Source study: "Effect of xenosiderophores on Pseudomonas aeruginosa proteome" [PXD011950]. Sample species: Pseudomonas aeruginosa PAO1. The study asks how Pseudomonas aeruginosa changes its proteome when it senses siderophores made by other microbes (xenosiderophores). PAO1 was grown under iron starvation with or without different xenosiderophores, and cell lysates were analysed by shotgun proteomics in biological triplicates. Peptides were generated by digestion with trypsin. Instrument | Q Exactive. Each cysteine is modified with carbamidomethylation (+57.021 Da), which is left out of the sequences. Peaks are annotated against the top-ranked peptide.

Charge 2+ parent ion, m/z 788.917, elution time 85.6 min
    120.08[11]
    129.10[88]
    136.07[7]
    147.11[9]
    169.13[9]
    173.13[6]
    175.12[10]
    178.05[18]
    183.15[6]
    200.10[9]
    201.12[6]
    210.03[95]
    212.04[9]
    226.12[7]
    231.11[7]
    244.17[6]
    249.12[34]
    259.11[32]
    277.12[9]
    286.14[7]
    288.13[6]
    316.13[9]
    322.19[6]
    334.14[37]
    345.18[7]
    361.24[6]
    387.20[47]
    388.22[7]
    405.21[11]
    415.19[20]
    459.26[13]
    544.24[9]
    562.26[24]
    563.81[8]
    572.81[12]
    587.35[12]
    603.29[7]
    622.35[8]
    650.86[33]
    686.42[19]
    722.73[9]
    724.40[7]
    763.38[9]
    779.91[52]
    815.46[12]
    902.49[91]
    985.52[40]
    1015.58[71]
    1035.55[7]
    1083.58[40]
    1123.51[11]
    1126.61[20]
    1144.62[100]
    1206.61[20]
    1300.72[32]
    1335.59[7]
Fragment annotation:
120.08,imm F
129.10,y(1)-H2O
147.11,y(1)
173.13,internal-LS-CO
201.12,internal-LS
244.17,y(2)
249.12,a(2)
259.11,b(2)-H2O
277.12,b(2)
286.14,internal-GVE
316.13,b(3)-H2O
334.14,b(3)
388.22,y(4)
415.19,b(4)-H2O
459.26,y(5)
544.24,b(5)-H2O
562.26,b(5)
563.81,y(11)-H2O 2+
572.81,y(11) 2+
587.35,y(6)
622.35,y(12) 2+
650.86,y(13) 2+
686.42,y(7)
724.40,y(14) 2+
779.91,p-H2O 2+
815.46,y(8)
902.49,y(9)
1015.58,y(10)
1126.61,y(11)-H2O
1144.62,y(11)
1300.72,y(13)
Top hit: EFGVELSEVKASGPK
How sure: 99%
Chemical formula: C70H113N17O24; Matched intensity: 66%; Protein match: Dihydrolipoyllysine-residue acetyltransferase component of pyruvate dehydrogenase complex (aceF, Q59638); Observed mass: 1575.819 Da; Stretches of unproven order: S12-G13